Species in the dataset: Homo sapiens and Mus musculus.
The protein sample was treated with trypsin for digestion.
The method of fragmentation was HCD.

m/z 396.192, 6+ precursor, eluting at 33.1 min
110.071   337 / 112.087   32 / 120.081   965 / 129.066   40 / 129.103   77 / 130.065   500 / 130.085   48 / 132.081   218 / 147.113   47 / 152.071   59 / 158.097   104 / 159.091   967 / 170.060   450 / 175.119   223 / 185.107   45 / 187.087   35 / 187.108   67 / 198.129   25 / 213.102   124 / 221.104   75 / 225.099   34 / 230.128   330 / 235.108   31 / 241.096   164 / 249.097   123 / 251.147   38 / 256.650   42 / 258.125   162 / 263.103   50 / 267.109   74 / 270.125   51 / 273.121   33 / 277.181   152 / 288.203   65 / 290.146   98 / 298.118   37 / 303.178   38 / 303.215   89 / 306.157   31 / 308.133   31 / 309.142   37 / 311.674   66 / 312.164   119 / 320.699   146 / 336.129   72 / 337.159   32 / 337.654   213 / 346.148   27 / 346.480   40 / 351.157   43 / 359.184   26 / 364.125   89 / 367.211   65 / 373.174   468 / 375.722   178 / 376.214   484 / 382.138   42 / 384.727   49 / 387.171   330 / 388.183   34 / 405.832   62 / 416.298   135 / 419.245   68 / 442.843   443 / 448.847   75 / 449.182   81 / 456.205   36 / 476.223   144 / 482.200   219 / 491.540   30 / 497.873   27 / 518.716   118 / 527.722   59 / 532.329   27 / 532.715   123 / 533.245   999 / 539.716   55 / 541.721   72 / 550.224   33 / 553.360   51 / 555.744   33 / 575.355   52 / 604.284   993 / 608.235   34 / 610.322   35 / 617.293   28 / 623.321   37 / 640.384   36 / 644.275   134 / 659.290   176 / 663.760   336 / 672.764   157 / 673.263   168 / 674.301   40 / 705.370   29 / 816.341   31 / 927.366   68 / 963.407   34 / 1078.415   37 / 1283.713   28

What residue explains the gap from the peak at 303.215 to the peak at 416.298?
A gap of 113.083 fits leucine or isoleucine (L/I), residue mass 113.084.

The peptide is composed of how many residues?
Length: 18 residues.

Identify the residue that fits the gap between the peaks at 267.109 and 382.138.
The difference is 115.029, which corresponds to aspartate (D), residue mass 115.027.

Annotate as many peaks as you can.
{"147.113": "y1 +K", "303.215": "y2 +R", "416.298": "y3 +I", "553.360": "y4 +H", "277.181": "y4++", "640.384": "y5 +S", "320.699": "y5++", "384.727": "y6++ +Q", "267.109": "b2 +EH", "382.138": "b3 +D", "351.157": "b5++ +YR", "816.341": "b6 +D", "541.721": "b8++ +EH", "672.764": "b10++ +FD", "448.847": "b10+++", "497.873": "b11+++ +F", "129.103": "y1-H2O", "130.085": "y1-NH3", "375.722": "y6-H2O++", "376.214": "y6-NH3++", "705.370": "y11-H2O++", "249.097": "b2-H2O", "364.125": "b3-H2O", "927.366": "b7-H2O", "532.715": "b8-H2O++", "663.760": "b10-H2O++", "550.224": "int(DYRD)", "110.071": "immonium H", "112.087": "immonium R-NH3", "120.081": "immonium F", "449.182": "b10+++ iso1", "673.263": "b10++ iso1"}

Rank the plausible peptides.
EHDYRDEHFDFIQSHIRK, probability 0.99

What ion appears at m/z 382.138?
The peak at m/z 382.138 comes from b3, that is, the first 3 residues (EHD), charge 1+.

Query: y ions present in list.
y1, y2, y3, y4, y5 and y6.

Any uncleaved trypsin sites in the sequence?
2 skipped, after R5 and R17.